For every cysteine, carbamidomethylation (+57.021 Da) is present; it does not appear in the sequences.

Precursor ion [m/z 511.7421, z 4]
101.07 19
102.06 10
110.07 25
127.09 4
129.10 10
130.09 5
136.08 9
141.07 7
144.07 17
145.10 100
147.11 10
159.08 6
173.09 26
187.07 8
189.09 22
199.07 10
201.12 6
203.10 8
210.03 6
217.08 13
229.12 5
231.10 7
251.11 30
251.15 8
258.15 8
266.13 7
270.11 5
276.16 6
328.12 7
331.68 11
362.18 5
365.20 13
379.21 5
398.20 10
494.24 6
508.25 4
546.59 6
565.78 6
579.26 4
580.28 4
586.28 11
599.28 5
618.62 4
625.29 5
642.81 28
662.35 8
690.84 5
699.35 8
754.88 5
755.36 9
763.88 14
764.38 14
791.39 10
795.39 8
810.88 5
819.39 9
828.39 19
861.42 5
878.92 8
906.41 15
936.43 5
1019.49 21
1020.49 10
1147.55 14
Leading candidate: TADTEELHQLDETREEK [very high]
PTMs: none
Precursor mass error: +0.0 ppm
Bond coverage: 14 of 16
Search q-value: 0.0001
Precursor neutral mass: 2042.939 Da
What each peak is:
101.07  imm Q
102.06  imm E
110.07  imm H
129.10  y1-H2O
130.09  y1-NH3
145.10  a2
147.11  y1
159.08  AD-CO internal
173.09  b2
187.07  AD internal
189.09  DT-CO internal
199.07  DT-H2O internal
201.12  LD-CO internal
203.10  y3^2
217.08  DT internal
229.12  LD internal
231.10  TE internal
251.15  LH internal
258.15  y2-H2O
266.13  HQ internal
270.11  b3-H2O
276.16  y2
331.68  y5^2
379.21  LHQ internal
508.25  ELHQ internal
565.78  y9-NH3^2
586.28  y14^3
642.81  y10^2
662.35  y5
690.84  y11-NH3^2
699.35  y11^2
754.88  y12-H2O^2
755.36  y12-NH3^2
763.88  y12^2
764.38  y12^2 iso1
791.39  y6
819.39  y13-H2O^2
828.39  y13^2
878.92  y14^2
906.41  y7
936.43  y15^2
1019.49  y8
1147.55  y9

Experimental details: Proteins were cut into peptides with trypsin. Precursors were fragmented using HCD; instrument: Q Exactive.